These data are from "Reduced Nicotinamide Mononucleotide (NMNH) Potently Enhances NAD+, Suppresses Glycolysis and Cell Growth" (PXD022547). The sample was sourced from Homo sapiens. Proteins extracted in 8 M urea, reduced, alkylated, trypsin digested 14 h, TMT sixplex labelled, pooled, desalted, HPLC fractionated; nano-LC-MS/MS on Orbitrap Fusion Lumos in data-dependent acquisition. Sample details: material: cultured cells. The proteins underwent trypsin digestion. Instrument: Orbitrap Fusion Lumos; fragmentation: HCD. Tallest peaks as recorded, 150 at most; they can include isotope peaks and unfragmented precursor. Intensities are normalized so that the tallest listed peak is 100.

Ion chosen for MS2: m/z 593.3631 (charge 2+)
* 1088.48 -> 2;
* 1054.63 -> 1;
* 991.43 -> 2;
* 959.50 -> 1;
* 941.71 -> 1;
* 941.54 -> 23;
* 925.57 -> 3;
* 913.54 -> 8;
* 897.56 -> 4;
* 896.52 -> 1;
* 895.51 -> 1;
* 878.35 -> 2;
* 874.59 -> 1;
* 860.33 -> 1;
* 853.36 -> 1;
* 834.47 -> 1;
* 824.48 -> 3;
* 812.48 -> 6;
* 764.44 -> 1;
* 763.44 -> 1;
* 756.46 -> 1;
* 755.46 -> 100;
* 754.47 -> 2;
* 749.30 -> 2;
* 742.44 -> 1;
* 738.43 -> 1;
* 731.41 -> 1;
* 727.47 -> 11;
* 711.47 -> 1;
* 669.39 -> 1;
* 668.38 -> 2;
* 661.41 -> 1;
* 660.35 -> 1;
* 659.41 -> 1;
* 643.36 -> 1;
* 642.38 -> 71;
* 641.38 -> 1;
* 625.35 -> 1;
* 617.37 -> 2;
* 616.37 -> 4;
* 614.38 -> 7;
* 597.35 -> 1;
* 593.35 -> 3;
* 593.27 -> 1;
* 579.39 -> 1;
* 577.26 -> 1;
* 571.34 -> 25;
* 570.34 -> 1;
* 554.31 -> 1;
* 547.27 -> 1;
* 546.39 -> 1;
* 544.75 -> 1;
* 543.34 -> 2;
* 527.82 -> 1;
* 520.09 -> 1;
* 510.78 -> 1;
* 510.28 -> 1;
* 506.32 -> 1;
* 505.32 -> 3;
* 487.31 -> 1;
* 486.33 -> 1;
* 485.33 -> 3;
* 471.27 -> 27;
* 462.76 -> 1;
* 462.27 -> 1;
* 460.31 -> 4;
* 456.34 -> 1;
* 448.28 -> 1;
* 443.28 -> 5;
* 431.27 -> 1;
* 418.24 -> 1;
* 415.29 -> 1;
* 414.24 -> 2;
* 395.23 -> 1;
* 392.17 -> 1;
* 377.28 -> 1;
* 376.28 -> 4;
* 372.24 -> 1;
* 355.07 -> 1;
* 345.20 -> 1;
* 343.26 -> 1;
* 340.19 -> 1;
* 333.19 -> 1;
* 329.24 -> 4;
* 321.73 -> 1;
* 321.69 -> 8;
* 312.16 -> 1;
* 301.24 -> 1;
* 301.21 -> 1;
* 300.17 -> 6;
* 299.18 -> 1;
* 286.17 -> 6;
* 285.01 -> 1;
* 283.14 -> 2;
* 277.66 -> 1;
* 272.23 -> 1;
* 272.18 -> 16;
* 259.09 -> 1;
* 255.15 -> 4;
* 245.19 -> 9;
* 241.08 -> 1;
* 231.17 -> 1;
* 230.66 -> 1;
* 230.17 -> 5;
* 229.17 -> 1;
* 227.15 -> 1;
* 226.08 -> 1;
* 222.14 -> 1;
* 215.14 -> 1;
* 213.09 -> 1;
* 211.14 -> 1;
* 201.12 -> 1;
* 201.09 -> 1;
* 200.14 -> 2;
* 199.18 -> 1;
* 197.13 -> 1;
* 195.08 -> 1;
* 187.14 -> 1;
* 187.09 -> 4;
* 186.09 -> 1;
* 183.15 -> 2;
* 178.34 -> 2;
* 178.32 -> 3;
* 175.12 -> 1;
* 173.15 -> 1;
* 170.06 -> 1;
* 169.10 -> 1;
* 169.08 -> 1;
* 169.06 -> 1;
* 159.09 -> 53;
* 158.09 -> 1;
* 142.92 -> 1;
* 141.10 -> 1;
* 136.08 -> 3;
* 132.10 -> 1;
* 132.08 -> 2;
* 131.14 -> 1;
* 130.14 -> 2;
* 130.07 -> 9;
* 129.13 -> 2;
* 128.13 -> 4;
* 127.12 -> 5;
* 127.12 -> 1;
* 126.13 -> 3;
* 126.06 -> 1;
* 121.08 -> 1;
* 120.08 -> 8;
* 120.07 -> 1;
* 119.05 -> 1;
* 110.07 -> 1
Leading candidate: (tmt)-VNQAIWLL [confident]
Mods: a TMT 6/10/11-plex tag on the N-terminus | Chemical formula: C54[13C]4H93N12[15N]O13 | Calculated monoisotopic mass: 1184.7120 Da | Error: -0.3 ppm | Backbone bonds with an ion: 7 of 7 | Stretches of unproven order: none
Fragment ions:
* 126.13 = tag reporter
* 127.12 = tag reporter
* 128.13 = tag reporter
* 129.13 = tag reporter
* 130.14 = tag reporter
* 131.14 = tag reporter
* 132.10 = y(1)
* 159.09 = Imm-W
* 230.17 = cleaved tag
* 231.17 = cleaved tag iso1
* 245.19 = y(2)
* 272.18 = IW-CO internal
* 300.17 = IW internal
* 301.24 = a(1)
* 329.24 = b(1)
* 415.29 = a(2)
* 431.27 = y(3)
* 443.28 = b(2)
* 543.34 = a(3)
* 554.31 = b(3)-NH3
* 571.34 = b(3)
* 614.38 = a(4)
* 625.35 = b(4)-NH3
* 642.38 = b(4)
* 727.47 = a(5)
* 738.43 = b(5)-NH3
* 755.46 = b(5)
* 756.46 = b(5) iso1
* 913.54 = a(6)
* 941.54 = b(6)
* 1054.63 = b(7)